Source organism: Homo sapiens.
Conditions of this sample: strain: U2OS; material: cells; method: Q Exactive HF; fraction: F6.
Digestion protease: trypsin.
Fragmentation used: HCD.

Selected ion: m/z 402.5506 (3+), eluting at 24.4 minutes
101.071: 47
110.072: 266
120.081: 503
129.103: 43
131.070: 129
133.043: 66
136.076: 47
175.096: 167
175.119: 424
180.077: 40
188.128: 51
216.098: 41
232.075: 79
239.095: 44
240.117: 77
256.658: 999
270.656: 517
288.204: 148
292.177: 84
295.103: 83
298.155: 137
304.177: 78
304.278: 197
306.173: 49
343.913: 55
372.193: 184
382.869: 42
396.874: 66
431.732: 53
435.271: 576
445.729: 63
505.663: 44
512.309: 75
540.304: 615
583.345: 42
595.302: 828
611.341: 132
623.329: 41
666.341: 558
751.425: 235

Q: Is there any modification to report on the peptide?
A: Yes, modified as follows: carbamidomethylation on C6.

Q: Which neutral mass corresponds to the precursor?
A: The m/z less the proton mass (1.00728), all multiplied by 3, is 1204.630 Da.

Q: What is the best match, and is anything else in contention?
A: FRVHAC[Carbamidomethyl]FLR
Estimated probability: 99%
Not ruled out: -

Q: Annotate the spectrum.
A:
mz,ion
110.072,immonium H
120.081,immonium F
133.043,immonium C(cam)
175.119,y1
232.075,int AC[Carbamidomethyl]
270.656,b4²⁺
288.204,y2
298.155,y4²⁺
304.177,b2
306.173,b5²⁺
396.874,precursor-NH3³⁺
435.271,y3
512.309,a4
540.304,b4
583.345,a5
595.302,y4
611.341,b5
666.341,y5

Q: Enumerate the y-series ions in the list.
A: y1, y2, y3, y4 and y5.